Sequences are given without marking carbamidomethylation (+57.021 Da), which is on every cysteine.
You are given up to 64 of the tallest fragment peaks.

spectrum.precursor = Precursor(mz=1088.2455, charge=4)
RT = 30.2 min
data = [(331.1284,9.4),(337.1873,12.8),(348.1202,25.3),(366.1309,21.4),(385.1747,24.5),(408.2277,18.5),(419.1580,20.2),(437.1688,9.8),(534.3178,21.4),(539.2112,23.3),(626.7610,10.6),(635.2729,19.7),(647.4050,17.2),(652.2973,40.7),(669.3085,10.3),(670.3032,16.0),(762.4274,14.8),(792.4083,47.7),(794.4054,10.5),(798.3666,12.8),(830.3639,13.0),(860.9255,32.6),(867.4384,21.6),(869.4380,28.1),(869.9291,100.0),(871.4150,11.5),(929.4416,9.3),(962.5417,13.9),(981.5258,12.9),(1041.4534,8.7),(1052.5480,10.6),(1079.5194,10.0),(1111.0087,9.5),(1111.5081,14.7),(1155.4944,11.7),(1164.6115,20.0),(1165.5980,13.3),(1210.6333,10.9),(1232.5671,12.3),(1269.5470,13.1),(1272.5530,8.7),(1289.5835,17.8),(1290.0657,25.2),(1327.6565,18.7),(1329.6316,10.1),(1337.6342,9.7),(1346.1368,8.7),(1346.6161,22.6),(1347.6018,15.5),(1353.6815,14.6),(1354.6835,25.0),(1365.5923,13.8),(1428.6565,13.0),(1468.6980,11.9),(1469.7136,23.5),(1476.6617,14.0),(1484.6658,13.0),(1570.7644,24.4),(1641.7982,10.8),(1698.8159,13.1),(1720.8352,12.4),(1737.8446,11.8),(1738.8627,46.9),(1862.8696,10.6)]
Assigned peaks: y4 (534.32); y5 (647.41); y6 (762.43); y8 (962.54); y10 (1164.61); y11 (1327.66); y14 (1698.82); y18++ (1111.01); y20++ (1232.57); y21++ (1289.58); y22++ (1346.14); y24++ (1484.67); b6 (670.30); b7 (798.37); b9 (1041.45); b10 (1155.49); b11 (1269.55); b5-H2O (539.21); b6-H2O (652.30); b12-NH3 (1365.59); SEN internal (331.13); YSD-H2O internal (348.12); YSD internal (366.13); y18++ iso1 (1111.51)
Top hit: EPSENIQNENNINYLNNETEEYNEQYSDSIDIHLHK (90%)
Modifications: none | Chemical formula: C184H273N51O72 | Calculated mass: 4348.9269 Da | Error: +6.0 ppm | Share of listed intensity explained: 34% | Bond coverage: 17 of 35 | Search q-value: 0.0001 | Neutral mass: 4348.953 Da

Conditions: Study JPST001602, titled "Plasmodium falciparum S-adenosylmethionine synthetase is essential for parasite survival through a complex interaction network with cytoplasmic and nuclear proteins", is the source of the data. The sample: organism: Plasmodium falciparum; strain: NF54; extract: streptavidin pull-down of biotinylated proteins; method: nanoLC-MS/MS Orbitrap Exploris 480 DDA positive mode. Digest: trypsin. The experiment used HCD for fragmentation.